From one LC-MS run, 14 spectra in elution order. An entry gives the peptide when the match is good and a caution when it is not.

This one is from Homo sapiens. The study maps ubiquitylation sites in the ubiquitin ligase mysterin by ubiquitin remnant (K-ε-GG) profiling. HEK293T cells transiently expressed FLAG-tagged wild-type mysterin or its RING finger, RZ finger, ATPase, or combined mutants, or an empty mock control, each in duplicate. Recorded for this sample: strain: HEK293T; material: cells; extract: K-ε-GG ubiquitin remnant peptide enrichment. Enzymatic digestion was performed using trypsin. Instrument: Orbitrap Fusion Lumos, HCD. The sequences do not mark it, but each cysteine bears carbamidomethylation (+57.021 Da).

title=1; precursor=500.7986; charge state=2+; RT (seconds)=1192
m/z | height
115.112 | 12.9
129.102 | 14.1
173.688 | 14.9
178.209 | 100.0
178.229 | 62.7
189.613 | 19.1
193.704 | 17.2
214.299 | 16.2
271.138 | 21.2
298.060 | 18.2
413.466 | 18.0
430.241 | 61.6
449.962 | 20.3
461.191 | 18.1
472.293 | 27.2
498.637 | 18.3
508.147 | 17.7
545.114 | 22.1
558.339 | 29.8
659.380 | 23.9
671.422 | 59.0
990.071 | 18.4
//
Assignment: KSNLKAPSR (confidence 90%)
Labelled peaks: 430.241 (y4); 671.422 (y6); 558.339 (y5)

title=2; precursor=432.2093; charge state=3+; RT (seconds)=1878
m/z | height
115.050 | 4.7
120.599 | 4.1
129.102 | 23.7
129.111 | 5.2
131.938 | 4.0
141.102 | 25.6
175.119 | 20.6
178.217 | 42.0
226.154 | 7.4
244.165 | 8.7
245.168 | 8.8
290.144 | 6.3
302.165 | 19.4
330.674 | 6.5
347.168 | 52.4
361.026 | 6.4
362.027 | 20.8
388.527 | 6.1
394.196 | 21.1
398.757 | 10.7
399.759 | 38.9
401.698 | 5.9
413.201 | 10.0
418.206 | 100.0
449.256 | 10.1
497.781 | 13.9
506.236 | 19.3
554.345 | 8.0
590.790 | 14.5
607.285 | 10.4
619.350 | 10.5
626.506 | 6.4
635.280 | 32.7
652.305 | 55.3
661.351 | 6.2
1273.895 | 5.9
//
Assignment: RFDSEK[+114.0429]AGDR (confidence 99%)
Labelled peaks: 418.206 (y4); 347.168 (y3); 635.280 (b5); 175.119 (y1); 506.236 (b4); 607.285 (a5); 330.674 (y5^2); 290.144 (y2); 129.111 (a1)

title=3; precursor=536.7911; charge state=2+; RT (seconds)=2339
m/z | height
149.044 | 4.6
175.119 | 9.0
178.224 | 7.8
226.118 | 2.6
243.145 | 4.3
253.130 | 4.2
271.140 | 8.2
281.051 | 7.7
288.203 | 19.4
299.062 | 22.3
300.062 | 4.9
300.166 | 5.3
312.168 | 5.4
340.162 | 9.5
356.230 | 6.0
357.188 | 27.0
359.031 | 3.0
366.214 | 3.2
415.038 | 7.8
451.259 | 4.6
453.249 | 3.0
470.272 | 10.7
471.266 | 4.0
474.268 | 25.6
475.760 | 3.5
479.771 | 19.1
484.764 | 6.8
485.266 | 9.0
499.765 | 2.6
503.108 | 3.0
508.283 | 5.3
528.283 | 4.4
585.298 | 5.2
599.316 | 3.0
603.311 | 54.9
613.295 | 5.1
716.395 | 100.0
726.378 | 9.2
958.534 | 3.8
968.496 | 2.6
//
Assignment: NK[+114.0429]LEGEIR (confidence 99%)
Labelled peaks: 716.395 (y6); 603.311 (y5); 357.188 (b2); 474.268 (y4); 288.203 (y2); 479.771 (y7^2); 470.272 (b3); 340.162 (b2-NH3); 175.119 (y1); 356.230 (int K[+114.0429]L); 585.298 (y5-H2O); 528.283 (prec-NH3^2); 958.534 (y7); 453.249 (b3-NH3); 599.316 (b4)

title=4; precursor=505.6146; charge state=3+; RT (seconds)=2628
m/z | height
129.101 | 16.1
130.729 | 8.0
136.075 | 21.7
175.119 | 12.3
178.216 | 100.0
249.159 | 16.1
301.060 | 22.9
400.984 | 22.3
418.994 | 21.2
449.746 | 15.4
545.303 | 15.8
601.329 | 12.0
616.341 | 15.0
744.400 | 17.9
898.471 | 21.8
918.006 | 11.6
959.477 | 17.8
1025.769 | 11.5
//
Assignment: LTVK[+114.0429]SQQALQER (confidence 99%)
Labelled peaks: 744.400 (y6); 545.303 (y4); 616.341 (y5); 175.119 (y1)

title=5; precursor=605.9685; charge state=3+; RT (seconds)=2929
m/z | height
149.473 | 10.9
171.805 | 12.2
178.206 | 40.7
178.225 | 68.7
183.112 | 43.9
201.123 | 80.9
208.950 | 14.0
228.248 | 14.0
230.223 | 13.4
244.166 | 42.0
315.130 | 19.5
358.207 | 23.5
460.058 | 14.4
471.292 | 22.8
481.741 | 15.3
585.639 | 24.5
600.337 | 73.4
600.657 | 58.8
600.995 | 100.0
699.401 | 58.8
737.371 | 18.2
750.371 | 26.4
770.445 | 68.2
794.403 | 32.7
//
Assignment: EVAQDCTK[+114.0429]AVELNPK (confidence 99%)
Labelled peaks: 201.123 (a2); 600.337 (y5); 770.445 (y7); 699.401 (y6); 244.166 (y2); 794.403 (y13^2); 750.371 (y12-NH3^2); 358.207 (y3); 471.292 (y4); 315.130 (int AQD)

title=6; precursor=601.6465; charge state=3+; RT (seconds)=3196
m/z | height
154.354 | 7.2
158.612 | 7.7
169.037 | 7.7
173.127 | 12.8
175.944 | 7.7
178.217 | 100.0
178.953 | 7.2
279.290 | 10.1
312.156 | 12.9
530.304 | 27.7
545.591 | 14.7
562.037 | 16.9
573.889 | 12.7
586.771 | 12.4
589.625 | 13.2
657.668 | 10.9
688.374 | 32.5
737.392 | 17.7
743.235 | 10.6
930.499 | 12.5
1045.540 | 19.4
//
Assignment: VTELESVDK[+114.0429]SAGQVAR (confidence 90%)
Labelled peaks: 688.374 (y7); 530.304 (y5); 1045.540 (y9); 737.392 (y13^2); 312.156 (b3-H2O); 173.127 (a2)

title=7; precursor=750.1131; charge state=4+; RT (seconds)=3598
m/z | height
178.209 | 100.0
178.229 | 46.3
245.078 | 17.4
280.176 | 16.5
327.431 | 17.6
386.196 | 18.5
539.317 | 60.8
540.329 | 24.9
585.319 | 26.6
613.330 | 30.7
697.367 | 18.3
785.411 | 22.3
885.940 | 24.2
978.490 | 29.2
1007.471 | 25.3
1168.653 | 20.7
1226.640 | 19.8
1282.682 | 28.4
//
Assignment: KEQTLQGAEEDEDLEGPPSYK[+114.0429]PPTPK (confidence 60%)
Labelled peaks: 539.317 (y5); 613.330 (y10^2); 1282.682 (y11); 785.411 (b7)

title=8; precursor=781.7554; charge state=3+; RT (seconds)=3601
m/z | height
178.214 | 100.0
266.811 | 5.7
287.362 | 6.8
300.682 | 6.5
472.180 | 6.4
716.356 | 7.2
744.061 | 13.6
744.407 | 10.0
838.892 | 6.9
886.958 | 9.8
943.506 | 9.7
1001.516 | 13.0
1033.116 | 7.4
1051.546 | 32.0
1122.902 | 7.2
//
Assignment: LKTDIK[+114.0429]VVDRDSEEAEIIR (confidence 60%)
Labelled peaks: 1051.546 (y17^2); 744.061 (y18^3); 886.958 (y14^2); 943.506 (y15^2); 716.356 (y12^2)

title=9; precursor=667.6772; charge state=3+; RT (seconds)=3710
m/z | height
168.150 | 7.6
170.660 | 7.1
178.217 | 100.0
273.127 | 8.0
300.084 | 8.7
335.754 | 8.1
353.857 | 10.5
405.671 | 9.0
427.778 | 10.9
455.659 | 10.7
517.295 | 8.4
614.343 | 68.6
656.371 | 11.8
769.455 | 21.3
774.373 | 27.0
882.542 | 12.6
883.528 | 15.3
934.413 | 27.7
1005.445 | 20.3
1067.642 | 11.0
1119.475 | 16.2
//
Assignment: KGDK[+114.0429]ILLNACCPGWVR (confidence 60%) or K[+114.0429]GDKILLNACCPGWVR (confidence 40%)
Labelled peaks (first sequence): 614.343 (y5); 934.413 (y7); 774.373 (y6); 769.455 (b6); 1005.445 (y8); 1119.475 (y9); 882.542 (b7); 656.371 (b5); 1067.642 (b9); 517.295 (y4)

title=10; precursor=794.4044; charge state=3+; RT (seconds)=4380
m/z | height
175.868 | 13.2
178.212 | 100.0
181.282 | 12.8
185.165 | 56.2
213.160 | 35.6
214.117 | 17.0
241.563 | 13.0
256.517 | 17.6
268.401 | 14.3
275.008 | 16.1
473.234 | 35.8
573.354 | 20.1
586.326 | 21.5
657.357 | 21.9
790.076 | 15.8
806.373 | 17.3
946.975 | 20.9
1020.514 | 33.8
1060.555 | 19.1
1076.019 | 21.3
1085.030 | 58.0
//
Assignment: VLEFK[+114.0429]AHEGEIEDLALGPDGK (confidence 90%)
Labelled peaks: 1085.030 (y19^2); 185.165 (a2); 473.234 (y5); 213.160 (b2); 1020.514 (y18^2); 657.357 (y7); 586.326 (y6); 1076.019 (y19-H2O^2); 946.975 (y17^2); 806.373 (b13^2)

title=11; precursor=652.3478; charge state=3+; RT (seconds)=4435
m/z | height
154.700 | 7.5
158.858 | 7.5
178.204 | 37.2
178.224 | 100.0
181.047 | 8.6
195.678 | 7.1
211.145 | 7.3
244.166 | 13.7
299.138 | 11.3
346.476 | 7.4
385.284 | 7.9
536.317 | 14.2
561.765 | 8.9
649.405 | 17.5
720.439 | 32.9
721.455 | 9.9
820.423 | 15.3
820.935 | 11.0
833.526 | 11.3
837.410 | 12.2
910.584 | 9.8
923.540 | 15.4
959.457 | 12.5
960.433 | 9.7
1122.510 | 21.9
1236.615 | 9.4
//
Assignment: MKQELEAEYLAIFK[+114.0429]K (confidence 80%) or MKQELEAEYLAIFKK[+114.0429] (confidence 10%)
Labelled peaks (first sequence): 720.439 (y5); 1122.510 (b9); 649.405 (y4); 536.317 (y3); 959.457 (b8); 833.526 (y6); 561.765 (b9^2)

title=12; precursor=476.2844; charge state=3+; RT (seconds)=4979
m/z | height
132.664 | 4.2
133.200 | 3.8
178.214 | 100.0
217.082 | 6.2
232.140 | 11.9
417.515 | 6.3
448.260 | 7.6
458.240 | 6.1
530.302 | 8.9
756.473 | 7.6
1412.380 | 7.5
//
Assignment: DTVLK[+114.0429]LLLNGAR (confidence 90%)
Labelled peaks: 530.302 (y5); 756.473 (y7); 217.082 (b2)

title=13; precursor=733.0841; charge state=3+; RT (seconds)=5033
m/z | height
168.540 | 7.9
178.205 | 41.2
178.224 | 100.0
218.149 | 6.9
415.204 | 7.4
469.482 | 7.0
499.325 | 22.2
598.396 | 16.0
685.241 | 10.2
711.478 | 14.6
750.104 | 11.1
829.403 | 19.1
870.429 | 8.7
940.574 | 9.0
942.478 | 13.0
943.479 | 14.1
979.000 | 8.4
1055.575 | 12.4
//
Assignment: K[+114.0429]NCVNVLITTTQLVPALAK (confidence 90%)
Labelled peaks: 499.325 (y5); 829.403 (b6); 598.396 (y6); 711.478 (y7); 943.479 (b7 13C); 942.478 (b7); 1055.575 (b8); 940.574 (y9); 415.204 (b6^2); 218.149 (y2)

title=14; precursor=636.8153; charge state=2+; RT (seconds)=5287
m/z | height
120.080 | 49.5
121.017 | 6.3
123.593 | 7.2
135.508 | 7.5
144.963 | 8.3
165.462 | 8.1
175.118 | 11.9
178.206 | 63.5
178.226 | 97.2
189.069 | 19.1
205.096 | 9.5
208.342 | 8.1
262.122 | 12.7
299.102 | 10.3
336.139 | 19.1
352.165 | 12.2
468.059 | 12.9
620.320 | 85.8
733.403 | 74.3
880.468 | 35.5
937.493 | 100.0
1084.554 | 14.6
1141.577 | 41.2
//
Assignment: MGFGFISMINR (confidence 99%)
Labelled peaks: 937.493 (y8); 620.320 (y5); 733.403 (y6); 120.080 (imm F); 1141.577 (y10); 880.468 (y7); 189.069 (b2); 336.139 (b3); 1084.554 (y9); 352.165 (int FGF); 175.118 (y1); 205.096 (int GF)